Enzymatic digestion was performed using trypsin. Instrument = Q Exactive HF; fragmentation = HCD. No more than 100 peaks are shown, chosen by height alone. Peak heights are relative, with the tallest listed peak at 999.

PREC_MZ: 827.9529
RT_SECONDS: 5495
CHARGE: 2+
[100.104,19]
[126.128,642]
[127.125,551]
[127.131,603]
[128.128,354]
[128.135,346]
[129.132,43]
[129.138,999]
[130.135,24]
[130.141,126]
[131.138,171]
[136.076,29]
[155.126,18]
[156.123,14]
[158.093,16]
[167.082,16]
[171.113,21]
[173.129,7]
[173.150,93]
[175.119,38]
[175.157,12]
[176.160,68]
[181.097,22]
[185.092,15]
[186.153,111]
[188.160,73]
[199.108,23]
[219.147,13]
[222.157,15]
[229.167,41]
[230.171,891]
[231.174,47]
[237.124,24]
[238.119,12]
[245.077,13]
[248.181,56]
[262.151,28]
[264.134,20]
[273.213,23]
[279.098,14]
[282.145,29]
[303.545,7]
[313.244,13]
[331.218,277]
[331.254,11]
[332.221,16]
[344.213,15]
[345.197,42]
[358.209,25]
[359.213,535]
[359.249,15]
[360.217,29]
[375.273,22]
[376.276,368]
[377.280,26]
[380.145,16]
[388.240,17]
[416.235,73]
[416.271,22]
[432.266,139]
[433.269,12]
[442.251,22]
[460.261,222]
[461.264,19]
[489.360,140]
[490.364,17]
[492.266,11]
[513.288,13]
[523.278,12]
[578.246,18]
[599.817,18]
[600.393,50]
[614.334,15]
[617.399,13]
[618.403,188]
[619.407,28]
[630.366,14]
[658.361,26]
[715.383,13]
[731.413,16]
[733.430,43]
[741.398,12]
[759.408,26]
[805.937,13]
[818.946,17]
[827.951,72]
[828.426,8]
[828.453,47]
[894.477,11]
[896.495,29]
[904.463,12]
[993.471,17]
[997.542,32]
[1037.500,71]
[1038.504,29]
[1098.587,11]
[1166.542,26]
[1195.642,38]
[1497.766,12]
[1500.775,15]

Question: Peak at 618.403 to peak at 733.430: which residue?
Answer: The gap comes to 115.027. The residue that fits is aspartate (D), residue mass 115.027.

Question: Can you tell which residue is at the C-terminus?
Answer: K, that is, lysine.

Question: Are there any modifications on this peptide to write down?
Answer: Yes. To be listed: a TMT 6/10/11-plex tag on the N-terminus and a TMT 6/10/11-plex tag on K10.

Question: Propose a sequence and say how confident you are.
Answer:
1) [+229.1629]-ETPTTYDEIK[+229.1629] [confident, 99%]

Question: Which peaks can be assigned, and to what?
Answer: 376.276 [y1], 489.360 [y2], 618.403 [y3], 733.430 [y4], 896.495 [y5], 997.542 [y6], 1098.587 [y7], 1195.642 [y8], 359.213 [b1], 460.261 [b2], 658.361 [b4], 759.408 [b5], 1037.500 [b7], 1166.542 [b8], 359.249 [y1-NH3], 600.393 [y3-H2O], 442.251 [b2-H2O], 741.398 [b5-H2O], 904.463 [b6-H2O], 331.218 [a1], 432.266 [a2], 630.366 [a4], 731.413 [a5], 818.946 [prec-H2O^2], 827.951 [prec^2], 171.113 [internal-TP-CO], 181.097 [internal-TP-H2O], 199.108 [internal-TP], 245.077 [internal-DE], 279.098 [internal-YD], 380.145 [internal-TYD], 578.246 [internal-PTTYD], 136.076 [Imm-Y], 230.171 [intact tag], 126.128 [reporter], 127.125 [reporter], 127.131 [reporter], 128.128 [reporter], 128.135 [reporter], 129.132 [reporter], 129.138 [reporter], 130.135 [reporter], 130.141 [reporter], 131.138 [reporter], 231.174 [intact tag iso1], 332.221 [a1 iso1], 360.217 [b1 iso1], 377.280 [y1 iso1], 433.269 [a2 iso1], 461.264 [b2 iso1], 490.364 [y2 iso1], 619.407 [y3 iso1], 828.453 [prec^2 iso1], 1038.504 [b7 iso1]

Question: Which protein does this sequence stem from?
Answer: Glyceraldehyde 3-phosphate dehydrogenase NAD(P) binding domain-containing protein (EMIHUDRAFT_421124, R1F431), residues 244 to 253.

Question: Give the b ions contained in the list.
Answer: b1, b2, b4, b5, b7 and b8.